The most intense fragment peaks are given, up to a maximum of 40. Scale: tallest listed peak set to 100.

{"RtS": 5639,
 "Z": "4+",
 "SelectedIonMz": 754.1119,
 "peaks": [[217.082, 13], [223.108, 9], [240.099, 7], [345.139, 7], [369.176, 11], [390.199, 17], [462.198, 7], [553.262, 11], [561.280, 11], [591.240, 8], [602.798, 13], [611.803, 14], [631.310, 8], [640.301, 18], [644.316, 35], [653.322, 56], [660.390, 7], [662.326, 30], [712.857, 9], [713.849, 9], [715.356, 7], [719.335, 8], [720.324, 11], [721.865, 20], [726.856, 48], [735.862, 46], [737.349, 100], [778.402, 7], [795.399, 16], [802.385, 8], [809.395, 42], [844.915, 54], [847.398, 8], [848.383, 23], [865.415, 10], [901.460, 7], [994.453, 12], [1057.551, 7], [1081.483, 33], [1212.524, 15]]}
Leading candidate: LH[+57.0215]YIGHSQGATTFFALMSEQPSYNEK - 40%; alternatively LHYIGH[+57.0215]SQGATTFFALMSEQPSYNEK - 25%; alternatively [+57.0215]-LHYIGHSQGATTFFALMSEQPSYNEK - 5%; alternatively another sequence or form - 30%
Too few site-determining ions to place the modification firmly.
Precursor neutral mass: 3012.418 Da
Peak annotations (first sequence):
737.349 → y6
653.322 → b12-H2O 2+
844.915 → b15 2+
726.856 → b13-H2O 2+
735.862 → b13 2+
809.395 → b14 2+
1081.483 → y9
662.326 → b12 2+
848.383 → y7-NH3
640.301 → y5
390.199 → y3
1212.524 → y10
611.803 → b11 2+
602.798 → b11-H2O 2+
217.082 → internal SE
994.453 → y8
561.280 → b10 2+
369.176 → y6 2+
553.262 → y4
720.324 → y6-NH3
591.240 → internal PSYNE
847.398 → y7-H2O
719.335 → y6-H2O
778.402 → b6
345.139 → internal SEQ
462.198 → internal PSYN
901.460 → b16 2+

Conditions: Sample species: Bombyx mori. Recorded for this sample: material: whole animal; time: egg, freshly laid (white); stage: egg. The digest was prepared with trypsin. The fragmentation method was HCD, and the measurements were made on Orbitrap Exploris 480.